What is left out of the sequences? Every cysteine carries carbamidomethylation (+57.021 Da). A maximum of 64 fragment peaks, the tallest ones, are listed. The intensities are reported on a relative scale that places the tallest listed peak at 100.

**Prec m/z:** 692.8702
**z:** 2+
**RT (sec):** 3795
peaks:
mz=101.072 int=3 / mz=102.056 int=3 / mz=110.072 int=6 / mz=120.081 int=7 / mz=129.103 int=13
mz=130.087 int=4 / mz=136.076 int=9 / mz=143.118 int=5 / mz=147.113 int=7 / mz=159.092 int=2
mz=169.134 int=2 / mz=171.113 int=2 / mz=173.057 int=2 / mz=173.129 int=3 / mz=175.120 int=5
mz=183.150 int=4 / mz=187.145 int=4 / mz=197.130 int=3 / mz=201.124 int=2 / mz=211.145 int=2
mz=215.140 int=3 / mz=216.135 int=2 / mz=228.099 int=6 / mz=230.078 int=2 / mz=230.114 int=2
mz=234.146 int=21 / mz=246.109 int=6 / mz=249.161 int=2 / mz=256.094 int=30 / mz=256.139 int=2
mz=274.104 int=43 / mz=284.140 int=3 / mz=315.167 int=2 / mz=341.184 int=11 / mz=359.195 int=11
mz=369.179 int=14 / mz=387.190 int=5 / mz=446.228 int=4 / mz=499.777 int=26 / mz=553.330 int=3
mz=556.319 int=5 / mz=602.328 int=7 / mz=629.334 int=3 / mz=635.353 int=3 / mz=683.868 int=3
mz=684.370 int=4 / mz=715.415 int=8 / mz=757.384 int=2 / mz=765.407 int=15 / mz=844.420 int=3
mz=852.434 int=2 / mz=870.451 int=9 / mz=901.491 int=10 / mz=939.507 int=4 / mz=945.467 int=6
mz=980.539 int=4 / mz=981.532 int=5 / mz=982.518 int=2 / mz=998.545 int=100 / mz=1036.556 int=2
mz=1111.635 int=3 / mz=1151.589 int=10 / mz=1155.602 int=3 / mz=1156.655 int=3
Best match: N[+0.9840]GTLPWLRPDSK
Estimated probability: 99%
Modified residues: deamidation on N1
Formula: C62H97N17O19
Error: +8.1 ppm
Intensity explained: 78%
Protein match: S-adenosylmethionine synthase isoform type-2 (MAT2A, P31153)
Species: Homo sapiens
Stretches of unproven order: none
Fragment assignments:
  129.10 y1-H2O
  130.09 y1-NH3
  147.11 y1
  159.09 imm W
  173.06 b2
  183.15 LP-CO internal
  187.15 TL-CO internal
  197.13 TL-H2O internal
  211.15 LP internal
  215.14 TL internal
  216.14 y2-H2O
  234.15 y2
  246.11 a3
  256.09 b3-H2O
  274.10 b3
  284.14 PW internal
  359.20 a4
  369.18 b4-H2O
  387.19 b4
  446.23 y4
  499.78 y8^2+
  553.33 PWLR internal
  556.32 y9^2+
  602.33 y5
  635.35 y11^2+
  683.87 precursor-H2O^2+
  684.37 precursor-H2O^2+ M+1
  715.42 y6
  765.41 PWLRPD internal
  901.49 y7
  939.51 b8
  980.54 y8-H2O
  998.55 y8
  1036.56 b9
  1111.64 y9
  1151.59 b10

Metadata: Species: Homo sapiens. Recorded for this sample: strain: HEK293T; material: cells; genotype: overexpression of Flag-tagged human RIPK1; treatment: anti-Flag pull-down of Flag-RIPK1; extract: anti-Flag immunoprecipitate, in-gel tryptic digest. The proteins had been digested by trypsin. MS/MS on Orbitrap Fusion, fragmentation by HCD.